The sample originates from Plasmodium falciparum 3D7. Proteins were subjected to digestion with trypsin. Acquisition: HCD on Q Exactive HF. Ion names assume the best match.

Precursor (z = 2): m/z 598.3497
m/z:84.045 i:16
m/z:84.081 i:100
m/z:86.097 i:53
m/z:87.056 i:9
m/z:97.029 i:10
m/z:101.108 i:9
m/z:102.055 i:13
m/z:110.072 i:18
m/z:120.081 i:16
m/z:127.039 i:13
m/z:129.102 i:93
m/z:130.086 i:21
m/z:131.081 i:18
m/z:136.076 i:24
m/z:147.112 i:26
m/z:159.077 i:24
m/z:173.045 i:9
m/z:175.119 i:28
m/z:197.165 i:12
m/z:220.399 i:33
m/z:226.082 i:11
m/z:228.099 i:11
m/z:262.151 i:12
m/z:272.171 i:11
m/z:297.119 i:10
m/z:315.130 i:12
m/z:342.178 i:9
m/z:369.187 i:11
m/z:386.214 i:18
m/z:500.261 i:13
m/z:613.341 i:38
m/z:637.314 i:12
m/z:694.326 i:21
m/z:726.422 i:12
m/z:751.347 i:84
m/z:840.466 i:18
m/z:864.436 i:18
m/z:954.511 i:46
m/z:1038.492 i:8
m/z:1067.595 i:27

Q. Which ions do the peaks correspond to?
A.
y1: 175.119
y3: 386.214
y4: 500.261
y5: 613.341
y6: 726.422
y7: 840.466
y8: 954.511
y9: 1067.595
y3-NH3: 369.187
a1: 101.108
int LNN: 342.178
imm. K-NH3: 84.081
imm. L/I: 86.097
imm. N: 87.056

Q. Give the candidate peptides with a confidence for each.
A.
1. KLNNILNPNR (prob. 99%)

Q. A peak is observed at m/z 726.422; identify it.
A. The peak at m/z 726.422 belongs to y6, i.e. the last 6 residues (ILNPNR), charge 1+.